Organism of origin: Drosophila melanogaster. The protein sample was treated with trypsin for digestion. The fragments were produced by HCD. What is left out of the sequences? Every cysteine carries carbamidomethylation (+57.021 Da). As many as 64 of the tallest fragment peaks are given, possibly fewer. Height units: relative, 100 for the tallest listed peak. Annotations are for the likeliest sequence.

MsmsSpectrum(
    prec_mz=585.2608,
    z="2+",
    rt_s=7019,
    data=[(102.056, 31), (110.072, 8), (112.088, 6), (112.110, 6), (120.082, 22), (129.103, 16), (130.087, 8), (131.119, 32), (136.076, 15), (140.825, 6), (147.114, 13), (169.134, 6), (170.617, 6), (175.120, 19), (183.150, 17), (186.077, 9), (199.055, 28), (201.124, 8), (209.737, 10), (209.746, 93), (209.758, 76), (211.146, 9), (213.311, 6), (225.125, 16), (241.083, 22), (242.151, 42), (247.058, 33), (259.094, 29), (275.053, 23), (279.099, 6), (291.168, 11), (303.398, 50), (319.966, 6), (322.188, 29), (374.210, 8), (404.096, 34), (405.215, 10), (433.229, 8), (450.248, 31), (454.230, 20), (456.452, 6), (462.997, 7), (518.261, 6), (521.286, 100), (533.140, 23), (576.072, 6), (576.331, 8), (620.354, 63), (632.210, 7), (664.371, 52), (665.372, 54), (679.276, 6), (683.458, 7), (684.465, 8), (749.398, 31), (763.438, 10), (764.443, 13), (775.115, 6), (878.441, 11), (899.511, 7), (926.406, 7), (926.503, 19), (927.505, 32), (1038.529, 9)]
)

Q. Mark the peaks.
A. 102.06 imm E, 112.09 imm R-NH3, 120.08 imm F, 175.12 y1, 322.19 y2, 450.25 y3, 521.29 y4, 620.35 y5, 749.40 y6, 878.44 y7

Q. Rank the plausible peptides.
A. CMEEVAQFR
Chance of being right: 99%

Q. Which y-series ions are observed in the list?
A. y1, y2, y3, y4, y5, y6 and y7.

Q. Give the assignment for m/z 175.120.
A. The ion observed at m/z 175.120 is y1. It represents the last residue (R), charge 1+.

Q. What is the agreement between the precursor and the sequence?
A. The mass error is +5.6 ppm, as the calculated m/z is 585.2575.